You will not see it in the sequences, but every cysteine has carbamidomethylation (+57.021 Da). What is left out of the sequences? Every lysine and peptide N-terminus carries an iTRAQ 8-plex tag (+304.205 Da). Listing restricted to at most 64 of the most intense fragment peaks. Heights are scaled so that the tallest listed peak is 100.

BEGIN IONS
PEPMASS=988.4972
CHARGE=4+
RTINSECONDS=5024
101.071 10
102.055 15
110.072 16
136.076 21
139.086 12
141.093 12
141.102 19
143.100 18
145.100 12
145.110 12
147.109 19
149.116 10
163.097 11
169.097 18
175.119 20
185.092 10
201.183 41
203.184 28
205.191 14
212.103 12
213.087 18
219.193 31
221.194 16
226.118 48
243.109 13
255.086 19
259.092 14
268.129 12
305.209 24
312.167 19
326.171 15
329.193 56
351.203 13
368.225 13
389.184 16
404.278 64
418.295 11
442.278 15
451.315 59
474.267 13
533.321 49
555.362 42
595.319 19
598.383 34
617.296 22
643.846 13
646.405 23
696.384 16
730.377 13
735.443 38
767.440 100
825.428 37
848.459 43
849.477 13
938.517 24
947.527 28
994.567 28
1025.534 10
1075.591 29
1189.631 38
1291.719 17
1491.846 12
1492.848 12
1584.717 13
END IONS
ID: VEYELSEEGDEPQYLDLPSTATSVNIPDLLPGR
Probability: 90%
Also possible: none close
Mods: only the fixed ones
Molecular formula: C167[13C]7H272N41[15N]O62
Calculated monoisotopic mass: 3949.9627 Da
Error: -0.8 ppm
Matched intensity: 40%
Backbone bonds with an ion: 13 of 32
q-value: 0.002
Protein: Fibronectin (FN1, P02751)
Taxon: Homo sapiens
Measured neutral mass: 3949.960 Da
Order taken from the database: E7-E11, P12-V24, N25-I26, P27-D28, P31-G32
Peak identities:
imm. Q: 101.07
imm. E: 102.06
imm. Y: 136.08
y1: 175.12
y3-NH3: 312.17
internal-DLP: 326.17
y3: 329.19
internal-PQY: 389.18
b1: 404.28
y4: 442.28
b2: 533.32
y5: 555.36
internal-PQYLD: 617.30
b3: 696.38
internal-PQYLDL: 730.38
y7: 767.44
b4: 825.43
b5: 938.52
y9: 994.57
b6: 1025.53
b11: 1584.72

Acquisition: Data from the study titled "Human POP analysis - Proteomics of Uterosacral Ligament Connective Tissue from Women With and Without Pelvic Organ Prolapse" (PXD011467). Taxonomy: Homo sapiens. Sample conditions: material: uterosacral ligament connective tissue. Proteolysis: trypsin. Data acquired on Q Exactive.